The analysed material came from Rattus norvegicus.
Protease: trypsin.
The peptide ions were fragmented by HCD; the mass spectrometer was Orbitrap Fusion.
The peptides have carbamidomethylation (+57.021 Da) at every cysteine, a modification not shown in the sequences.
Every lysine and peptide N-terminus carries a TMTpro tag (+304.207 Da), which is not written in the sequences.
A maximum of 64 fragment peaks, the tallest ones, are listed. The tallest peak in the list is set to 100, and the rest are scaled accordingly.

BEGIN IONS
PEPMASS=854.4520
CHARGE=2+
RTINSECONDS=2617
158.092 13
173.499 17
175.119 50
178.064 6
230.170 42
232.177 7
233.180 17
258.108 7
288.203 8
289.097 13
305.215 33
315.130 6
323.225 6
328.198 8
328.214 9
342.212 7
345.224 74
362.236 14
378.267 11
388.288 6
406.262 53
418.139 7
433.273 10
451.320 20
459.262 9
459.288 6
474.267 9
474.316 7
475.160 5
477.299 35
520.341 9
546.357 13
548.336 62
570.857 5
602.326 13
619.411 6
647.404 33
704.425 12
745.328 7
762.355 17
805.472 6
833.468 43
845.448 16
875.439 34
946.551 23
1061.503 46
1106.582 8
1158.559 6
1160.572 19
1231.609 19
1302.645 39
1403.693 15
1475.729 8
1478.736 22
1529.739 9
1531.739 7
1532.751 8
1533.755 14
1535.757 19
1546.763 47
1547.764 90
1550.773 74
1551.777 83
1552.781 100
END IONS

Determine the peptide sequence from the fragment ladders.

For precursor m/z 854.4520 and charge 2+: neutral mass 1706.889 Da.

y ions in order from the C-terminus, measured from water plus a proton (19.018):
y1 175.119: +156.101 = R
y2 288.203: +113.084 = L/I
y3 345.224: +57.021 = G
y4 474.267: +129.043 = E
y5 602.326: +128.059 = Q
y6 762.355: +160.029 = C(+57.02)
y7 875.439: +113.084 = L/I
y? 1061.503: +186.064 = possibly W, or A + D, or E + G
y? 1160.572: +99.069 = V
y? 1231.609: +71.037 = A
y? 1302.645: +71.036 = A
Beyond the last y ion, up to the whole peptide (MH+): 405.25 = T with the terminal +304.21

b ladder as read from the N-terminus, with a proton (1.007) as the base:
b1 406.262: +405.255 = T with the terminal +304.21
b2 477.299: +71.037 = A
b3 548.336: +71.037 = A
b4 647.404: +99.068 = V
b5 704.425: +57.021 = G
b6 833.468: +129.043 = E
b7 946.551: +113.083 = L/I
b8 1106.582: +160.031 = C(+57.02)

Matched peptide: TAAVGEICQEGLR. Calculated mass: 1706.895 Da. Note that the steps do not separate L from I.

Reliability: confident, 99%
Assignments:
- 175.12: y1
- 288.20: y2
- 345.22: y3
- 474.27: y4
- 602.33: y5
- 762.36: y6
- 875.44: y7
- 1061.50: y9
- 1160.57: y10
- 1231.61: y11
- 1302.65: y12
- 406.26: b1
- 477.30: b2
- 548.34: b3
- 647.40: b4
- 704.43: b5
- 833.47: b6
- 946.55: b7
- 1106.58: b8
- 158.09: y1-NH3
- 328.20: y3-NH3
- 745.33: y6-NH3
- 459.29: b2-H2O
- 378.27: a1
- 520.34: a3
- 619.41: a4
- 805.47: a6
- 845.45: precursor-H2O 2+
- 258.11: int. QE
- 289.10: int. CQ
- 315.13: int. QEG
- 418.14: int. CQE
- 475.16: int. CQEG
- 305.22: tag ion